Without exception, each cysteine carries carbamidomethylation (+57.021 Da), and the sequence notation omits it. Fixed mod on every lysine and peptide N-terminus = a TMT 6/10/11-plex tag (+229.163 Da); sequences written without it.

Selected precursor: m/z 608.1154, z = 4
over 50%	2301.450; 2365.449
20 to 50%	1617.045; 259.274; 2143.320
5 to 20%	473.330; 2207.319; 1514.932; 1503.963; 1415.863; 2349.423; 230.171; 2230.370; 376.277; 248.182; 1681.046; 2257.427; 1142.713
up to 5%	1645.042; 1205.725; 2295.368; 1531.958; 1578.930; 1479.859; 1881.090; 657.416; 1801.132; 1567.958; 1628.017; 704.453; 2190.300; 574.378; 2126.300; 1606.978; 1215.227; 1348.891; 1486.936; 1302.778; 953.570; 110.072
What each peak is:
y2: 473.330
tag ion: 230.171
y1: 376.277
b12-CH4SO: 1645.042
b11-CH4SO: 1531.958
b11-NH3: 1578.930
b10-NH3: 1479.859
y4-CH4SO: 657.416
y3: 574.378
y12-CH4SO: 1606.978
parent(2+): 1215.227
y10-CH4SO: 1348.891
Best match: M(+15.99)LLREEIRPLVIM(+15.99)TPK
Posterior probability: 60%
Close rivals: anything else (40%)
Precursor neutral mass: 2428.432 Da

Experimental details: The sample under study is from Bacillus subtilis PY79. Sample conditions: strain: PY79; material: mature spores; extract: high pH reversed-phase peptide fraction; fraction: 7. Cleaved with trypsin. Instrument of acquisition: Orbitrap Fusion.